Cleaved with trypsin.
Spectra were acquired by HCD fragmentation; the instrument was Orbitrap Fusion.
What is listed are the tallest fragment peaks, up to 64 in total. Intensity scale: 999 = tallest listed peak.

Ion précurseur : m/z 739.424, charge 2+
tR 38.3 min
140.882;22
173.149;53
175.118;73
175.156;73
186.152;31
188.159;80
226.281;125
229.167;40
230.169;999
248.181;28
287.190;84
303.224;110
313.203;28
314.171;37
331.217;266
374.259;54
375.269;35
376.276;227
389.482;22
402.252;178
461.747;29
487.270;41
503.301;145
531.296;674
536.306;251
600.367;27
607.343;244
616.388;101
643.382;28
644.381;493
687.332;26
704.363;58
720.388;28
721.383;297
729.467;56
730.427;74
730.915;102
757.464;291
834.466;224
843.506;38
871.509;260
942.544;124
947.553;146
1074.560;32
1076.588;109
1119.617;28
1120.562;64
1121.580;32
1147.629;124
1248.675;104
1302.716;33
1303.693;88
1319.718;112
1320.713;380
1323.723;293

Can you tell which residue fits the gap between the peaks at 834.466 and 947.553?
The separation is 113.087, consistent with leucine or isoleucine (L/I) at residue mass 113.084.

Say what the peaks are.
376.276 y(1) +K[+229.1629]
536.306 y(2) +C[+57.0215]
607.343 y(3) +A
721.383 y(4) +N
834.466 y(5) +L
947.553 y(6) +L
1076.588 y(7) +E
1147.629 y(8) +A
331.217 b(1) +[+229.1629]-T
402.252 b(2) +A
531.296 b(3) +E
644.381 b(4) +L
757.464 b(5) +L
871.509 b(6) +N
942.544 b(7) +A
704.363 y(4)-NH3
303.224 a(1)
374.259 a(2)
503.301 a(3)
616.388 a(4)
729.467 a(5)
730.427 prec-H2O^2+
730.915 prec-NH3^2+
314.171 internal-AEL
230.169 whole tag

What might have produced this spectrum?
[+229.1629]-TAELLNAC[+57.0215]K[+229.1629], near certain

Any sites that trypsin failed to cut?
No site was missed.

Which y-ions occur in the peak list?
y1, y2, y3, y4, y5, y6, y7 and y8.

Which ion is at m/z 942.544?
The ion b(7) accounts for m/z 942.544: the first 7 residues (TAELLNA), charge 1+.